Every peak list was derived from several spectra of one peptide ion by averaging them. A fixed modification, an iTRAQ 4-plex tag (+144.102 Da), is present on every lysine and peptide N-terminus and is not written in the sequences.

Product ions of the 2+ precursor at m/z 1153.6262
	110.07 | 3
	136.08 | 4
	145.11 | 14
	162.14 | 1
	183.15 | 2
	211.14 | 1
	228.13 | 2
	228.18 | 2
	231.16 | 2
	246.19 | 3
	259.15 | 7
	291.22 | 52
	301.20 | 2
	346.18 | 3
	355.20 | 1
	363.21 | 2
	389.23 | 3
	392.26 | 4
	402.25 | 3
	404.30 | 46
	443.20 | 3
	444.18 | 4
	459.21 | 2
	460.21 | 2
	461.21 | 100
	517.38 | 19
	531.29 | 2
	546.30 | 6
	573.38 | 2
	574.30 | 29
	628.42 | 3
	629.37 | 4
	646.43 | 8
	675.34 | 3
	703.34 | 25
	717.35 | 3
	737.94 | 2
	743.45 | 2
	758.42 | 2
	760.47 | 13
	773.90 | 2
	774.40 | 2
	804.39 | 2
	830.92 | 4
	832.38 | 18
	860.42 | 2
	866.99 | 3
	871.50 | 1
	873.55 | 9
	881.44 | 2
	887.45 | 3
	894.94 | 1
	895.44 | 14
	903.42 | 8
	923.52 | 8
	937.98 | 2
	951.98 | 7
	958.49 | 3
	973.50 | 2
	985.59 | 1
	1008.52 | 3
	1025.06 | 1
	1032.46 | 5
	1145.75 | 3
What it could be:
- NSDIEEAEEKLNEILK [confident]
Chemical formula: C91[13C]9H168N23[15N]3O35; Monoisotopic mass: 2305.2378 Da; Stretches of unproven order: none
Ion assignments: 145.11 (whole tag), 228.13 (int. LN), 231.16 (a1), 259.15 (b1), 291.22 (y1), 346.18 (b2), 402.25 (int. EK), 404.30 (y2), 443.20 (b3-H2O), 444.18 (b3-NH3), 461.21 (b3), 517.38 (y3), 531.29 (int. EEK), 546.30 (a4), 574.30 (b4), 628.42 (y4-H2O), 629.37 (int. EKLN), 646.43 (y4), 675.34 (a5), 703.34 (b5), 717.35 (b10++), 737.94 (y10++), 743.45 (y5-NH3), 760.47 (y5), 773.90 (b11++), 774.40 (b11++ 13C), 804.39 (a6), 830.92 (b12++), 832.38 (b6), 866.99 (y12++), 873.55 (y6), 895.44 (b13++), 903.42 (b7), 923.52 (y13++), 951.98 (b14++), 1008.52 (b15++), 1032.46 (b8), 1145.75 (y7)

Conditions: The sample under study is from Plasmodium falciparum. Fragmentation was done with HCD.